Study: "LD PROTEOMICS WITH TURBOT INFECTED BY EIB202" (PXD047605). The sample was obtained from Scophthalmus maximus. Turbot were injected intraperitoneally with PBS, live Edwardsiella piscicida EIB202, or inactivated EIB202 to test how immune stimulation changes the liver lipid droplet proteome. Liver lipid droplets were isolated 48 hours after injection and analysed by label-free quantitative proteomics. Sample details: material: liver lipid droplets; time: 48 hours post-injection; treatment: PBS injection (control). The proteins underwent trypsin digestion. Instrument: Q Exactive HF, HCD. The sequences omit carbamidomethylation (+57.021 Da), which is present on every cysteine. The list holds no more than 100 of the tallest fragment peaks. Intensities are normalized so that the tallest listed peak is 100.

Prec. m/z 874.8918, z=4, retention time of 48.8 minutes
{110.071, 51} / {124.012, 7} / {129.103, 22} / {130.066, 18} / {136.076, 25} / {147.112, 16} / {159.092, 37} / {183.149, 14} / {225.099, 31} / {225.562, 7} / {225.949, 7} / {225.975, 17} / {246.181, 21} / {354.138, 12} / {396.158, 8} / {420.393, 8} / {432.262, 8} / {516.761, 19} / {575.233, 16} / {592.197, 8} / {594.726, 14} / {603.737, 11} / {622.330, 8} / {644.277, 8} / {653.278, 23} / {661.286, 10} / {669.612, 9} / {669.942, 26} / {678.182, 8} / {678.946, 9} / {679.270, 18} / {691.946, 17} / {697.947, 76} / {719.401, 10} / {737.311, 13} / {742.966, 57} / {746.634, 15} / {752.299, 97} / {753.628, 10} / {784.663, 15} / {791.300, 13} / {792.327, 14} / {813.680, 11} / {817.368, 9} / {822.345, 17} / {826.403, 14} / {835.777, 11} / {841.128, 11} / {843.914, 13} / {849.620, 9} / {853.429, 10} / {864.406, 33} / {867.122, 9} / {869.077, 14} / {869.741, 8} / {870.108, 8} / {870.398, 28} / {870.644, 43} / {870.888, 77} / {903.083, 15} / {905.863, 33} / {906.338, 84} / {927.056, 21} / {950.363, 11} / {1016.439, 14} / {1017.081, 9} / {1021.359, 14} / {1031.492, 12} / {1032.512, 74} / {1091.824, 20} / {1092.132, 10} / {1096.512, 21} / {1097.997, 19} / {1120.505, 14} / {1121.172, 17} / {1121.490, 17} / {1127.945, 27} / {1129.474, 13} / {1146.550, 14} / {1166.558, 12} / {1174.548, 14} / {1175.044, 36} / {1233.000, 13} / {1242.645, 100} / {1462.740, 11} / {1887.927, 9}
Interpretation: HSEHGNEN[Deamidated]DKGVMVCDSHGYPLPTDWTWVK
Probability: 95%
Other contenders: none in contention
Modified residues: deamidation on N8
Formula: C152H218N42O50S2
Precursor error: +3.8 ppm
Matched intensity: 66%
Cleavages seen: 19 of 29
Precursor neutral mass: 3495.538 Da
Peak identities: y1+ = 147.112 | y2+ = 246.181 | y3+ = 432.262 | y5+ = 719.401 | y8+ = 1032.512 | y8++ = 516.761 | y10+ = 1242.645 | y12+ = 1462.740 | y14++ = 843.914 | y18++ = 1096.512 | y20++ = 1174.548 | y22+++ = 864.406 | y29+++ = 1120.505 | b2+ = 225.099 | b3+ = 354.138 | b7+ = 791.300 | b7++ = 396.158 | b8+ = 906.338 | b9+ = 1021.359 | b10++ = 575.233 | b11++ = 603.737 | b12++ = 653.278 | b16++ = 905.863 | b18+++ = 678.946 | b19+++ = 697.947 | b20++ = 1127.945 | b20+++ = 752.299 | b21+++ = 784.663 | b22++ = 1233.000 | b22+++ = 822.345 | y1-H2O+ = 129.103 | b11-H2O++ = 594.726 | b12-H2O++ = 644.277 | p-H2O++++ = 870.398 | p-NH3++++ = 870.644 | imm. H = 110.071 | imm. Y = 136.076 | imm. W = 159.092 | p-NH3++++ isotope = 870.888 | y20++ isotope = 1175.044